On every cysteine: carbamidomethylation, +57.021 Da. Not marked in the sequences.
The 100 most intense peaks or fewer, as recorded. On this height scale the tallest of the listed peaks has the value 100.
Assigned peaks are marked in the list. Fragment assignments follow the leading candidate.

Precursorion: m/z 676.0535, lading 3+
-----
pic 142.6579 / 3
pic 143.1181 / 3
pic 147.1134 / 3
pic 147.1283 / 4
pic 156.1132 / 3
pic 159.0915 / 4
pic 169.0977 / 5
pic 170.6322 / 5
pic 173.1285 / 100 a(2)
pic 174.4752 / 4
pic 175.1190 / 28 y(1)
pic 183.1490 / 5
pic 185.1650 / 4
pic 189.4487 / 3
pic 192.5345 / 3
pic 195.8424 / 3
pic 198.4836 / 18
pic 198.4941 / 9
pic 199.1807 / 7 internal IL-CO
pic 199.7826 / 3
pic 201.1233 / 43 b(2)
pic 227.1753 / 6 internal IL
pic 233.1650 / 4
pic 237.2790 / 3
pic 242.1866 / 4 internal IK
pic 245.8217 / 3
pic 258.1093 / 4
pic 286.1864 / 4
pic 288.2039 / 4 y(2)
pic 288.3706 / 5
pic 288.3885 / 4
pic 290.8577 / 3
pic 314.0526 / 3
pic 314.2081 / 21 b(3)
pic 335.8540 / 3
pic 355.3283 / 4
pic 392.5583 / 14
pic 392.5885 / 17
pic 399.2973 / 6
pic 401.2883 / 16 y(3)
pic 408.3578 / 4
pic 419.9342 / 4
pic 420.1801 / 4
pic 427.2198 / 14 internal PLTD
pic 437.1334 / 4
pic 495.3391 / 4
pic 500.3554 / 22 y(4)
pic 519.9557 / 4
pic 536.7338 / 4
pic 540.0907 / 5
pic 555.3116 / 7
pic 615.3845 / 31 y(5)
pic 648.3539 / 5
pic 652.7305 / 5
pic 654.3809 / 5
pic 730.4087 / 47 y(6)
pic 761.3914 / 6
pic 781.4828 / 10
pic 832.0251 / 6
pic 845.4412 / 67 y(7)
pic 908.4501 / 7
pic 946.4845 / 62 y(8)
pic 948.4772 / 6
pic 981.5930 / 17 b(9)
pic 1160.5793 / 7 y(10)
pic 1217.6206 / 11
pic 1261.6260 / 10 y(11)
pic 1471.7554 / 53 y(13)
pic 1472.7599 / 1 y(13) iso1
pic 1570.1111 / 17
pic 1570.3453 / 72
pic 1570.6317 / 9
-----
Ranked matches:
1. SILIKPLTDVTDDDVILR: 99%
Mass error: +1.4 ppm | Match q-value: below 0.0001 | Order not fixed by the main ion series: S1-I2, I4-K5, P6-L7

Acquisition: The origin of the sample is Schistosoma mansoni. Experimental condition: material: esophageal fragment; time: adult, 45 days after mouse infection. Enzyme: trypsin.